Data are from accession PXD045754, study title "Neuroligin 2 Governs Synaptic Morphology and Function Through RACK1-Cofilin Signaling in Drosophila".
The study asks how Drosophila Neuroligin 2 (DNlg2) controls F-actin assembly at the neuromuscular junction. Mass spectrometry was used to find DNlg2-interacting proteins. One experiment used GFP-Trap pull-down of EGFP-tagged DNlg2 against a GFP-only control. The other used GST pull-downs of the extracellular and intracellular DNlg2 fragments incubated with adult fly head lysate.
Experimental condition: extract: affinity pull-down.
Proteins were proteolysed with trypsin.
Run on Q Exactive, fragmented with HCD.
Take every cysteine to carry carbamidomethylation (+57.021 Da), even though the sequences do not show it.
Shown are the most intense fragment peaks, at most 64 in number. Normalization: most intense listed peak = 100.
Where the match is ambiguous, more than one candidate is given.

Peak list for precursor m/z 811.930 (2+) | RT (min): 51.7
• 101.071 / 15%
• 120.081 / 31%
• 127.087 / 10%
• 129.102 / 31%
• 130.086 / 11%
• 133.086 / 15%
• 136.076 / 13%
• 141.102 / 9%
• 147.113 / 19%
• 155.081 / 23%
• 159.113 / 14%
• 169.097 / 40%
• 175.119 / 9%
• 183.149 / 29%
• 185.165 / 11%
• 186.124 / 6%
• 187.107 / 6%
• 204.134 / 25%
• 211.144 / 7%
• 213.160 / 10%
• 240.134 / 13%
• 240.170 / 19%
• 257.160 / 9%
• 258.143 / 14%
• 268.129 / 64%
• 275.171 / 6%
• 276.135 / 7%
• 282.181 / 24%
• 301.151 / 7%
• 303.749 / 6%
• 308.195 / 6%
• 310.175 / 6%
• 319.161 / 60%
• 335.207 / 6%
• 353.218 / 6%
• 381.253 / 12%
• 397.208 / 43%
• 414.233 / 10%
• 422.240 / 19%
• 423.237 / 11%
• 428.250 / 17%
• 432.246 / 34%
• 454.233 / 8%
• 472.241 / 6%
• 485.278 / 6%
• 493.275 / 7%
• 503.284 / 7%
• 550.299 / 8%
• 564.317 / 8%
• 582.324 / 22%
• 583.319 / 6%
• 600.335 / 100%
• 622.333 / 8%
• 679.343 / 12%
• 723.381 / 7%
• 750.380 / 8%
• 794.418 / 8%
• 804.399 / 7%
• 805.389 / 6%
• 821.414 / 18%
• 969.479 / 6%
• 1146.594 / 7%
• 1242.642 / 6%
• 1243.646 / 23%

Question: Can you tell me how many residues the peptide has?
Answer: Length: 15 residues.

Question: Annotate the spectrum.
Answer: 147.113 = y1, 275.171 = y2, 422.240 = y3, 493.275 = y4, 564.317 = y5, 821.414 = y7, 1242.642 = y11, 268.129 = b3, 129.102 = y1-H2O, 130.086 = y1-NH3, 257.160 = y2-H2O, 258.143 = y2-NH3, 240.134 = a3, 308.195 = int. PLP, 550.299 = int. PPLNQ, 679.343 = int. PPLNQE, 101.071 = Imm-Q, 120.081 = Imm-F

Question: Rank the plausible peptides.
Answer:
- (ac)-AGPLPPLNQEAAFQK | 99%

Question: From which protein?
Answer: Glucose-6-phosphate isomerase (Pgi, P52029), residues 2 to 16.

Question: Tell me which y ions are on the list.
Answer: y1, y2, y3, y4, y5, y7 and y11.

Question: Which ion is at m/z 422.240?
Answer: The peak at m/z 422.240 is assigned to y3, which represents the last 3 residues (FQK), charge 1+.